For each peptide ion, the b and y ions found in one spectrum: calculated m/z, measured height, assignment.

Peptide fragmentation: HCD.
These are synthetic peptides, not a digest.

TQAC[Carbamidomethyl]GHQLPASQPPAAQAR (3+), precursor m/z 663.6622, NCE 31
175.119 3 y1
230.114 17 b2
301.151 4 b3
307.174 15 y6 2+
355.701 70 y7 2+
392.164 4 b7 2+
445.252 3 y4
448.706 4 b8 2+
497.232 4 b9 2+
516.289 2 y5
532.751 8 b10 2+
547.291 3 y11 2+
576.267 10 b11 2+
613.342 38 y6
640.296 4 b12 2+
688.822 2 b13 2+
710.394 100 y7
783.320 10 b7
808.386 3 b16 2+
838.453 5 y8
872.415 3 b17 2+
880.436 5 y17 2+
896.404 31 b8
925.485 8 y9
996.522 4 y10
1064.494 5 b10
1093.575 5 y11
1151.526 4 b11
1279.585 8 b12

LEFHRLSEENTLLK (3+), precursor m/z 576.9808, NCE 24
147.113 8 y1
243.134 28 b2
260.197 5 y2
342.185 3 b5 2+
373.281 1 y3
390.202 2 b3
398.727 4 b6 2+
442.243 3 b7 2+
467.248 1 y8 2+
474.329 1 y4
506.764 3 b8 2+
523.790 1 y9 2+
527.261 1 b4
588.372 2 y5
601.841 10 y10 2+
628.307 3 b10 2+
670.370 23 y11 2+
678.831 12 b11 2+
683.362 1 b5
717.414 2 y6
735.373 9 b12 2+
743.904 100 y12 2+
791.915 4 b13 2+
796.446 1 b6
808.426 26 y13 2+
846.457 2 y7
883.478 1 b7
933.489 2 y8
1046.573 1 y9
1141.564 1 b9
1356.654 1 b11
1469.738 1 b12

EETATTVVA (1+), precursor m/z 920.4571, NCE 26
189.123 16 y2
259.092 31 b2
288.192 7 y3
360.140 61 b3
389.239 6 y4
431.177 52 b4
490.287 13 y5
532.225 61 b5
561.324 3 y6
633.273 70 b6
662.372 4 y7
732.341 100 b7
831.409 43 b8

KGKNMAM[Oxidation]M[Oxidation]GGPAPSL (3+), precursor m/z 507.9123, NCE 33
132.102 65 y1
186.124 3 b2
219.134 31 y2
314.219 2 b3
316.187 96 y3
387.224 1 y4
389.191 2 b7 2+
428.262 1 b4
491.219 6 b9 2+
519.730 83 b10 2+
559.302 3 b5
568.256 22 b11 2+
603.775 100 b12 2+
630.339 7 b6
652.301 3 b13 2+
695.817 8 b14 2+
777.375 5 b7
924.410 2 b8
1038.453 9 b10
1206.543 2 b12

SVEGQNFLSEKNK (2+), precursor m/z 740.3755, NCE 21
187.108 17 b2
261.156 22 y2
316.150 6 b3
389.251 16 y3
582.804 38 y10 2+
605.325 22 y5
647.325 100 y11 2+
718.409 7 y6
865.478 17 y7
979.521 17 y8
1164.601 21 y10
1293.643 15 y11

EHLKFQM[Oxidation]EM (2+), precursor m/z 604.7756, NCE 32
150.058 26 y1
267.109 100 b2
279.101 13 y2
380.193 37 b3
426.136 13 y3
465.729 6 b7 2+
530.250 6 b8 2+
540.254 10 y8 2+
554.195 4 y4
655.356 9 b5
701.263 5 y5
783.415 11 b6
829.358 24 y6
930.450 5 b7
942.442 29 y7

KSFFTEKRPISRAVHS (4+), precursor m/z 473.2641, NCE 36
106.050 39 y1
207.111 100 y4 2+
216.134 10 b2
243.109 10 y2
363.203 2 b3
384.232 23 y10 3+
427.246 3 y11 3+
433.746 3 y8 2+
460.928 9 y12 3+
509.951 36 y13 3+
511.796 6 y9 2+
512.782 2 b8 2+
516.960 2 b13 3+
549.982 7 b14 3+
558.974 40 y14 3+
561.309 4 b9 2+
575.844 28 y10 2+
587.985 46 y15 3+
595.669 6 b15 3+
640.365 15 y11 2+
690.889 73 y12 2+
764.423 93 y13 2+
837.957 6 y14 2+
866.484 5 y8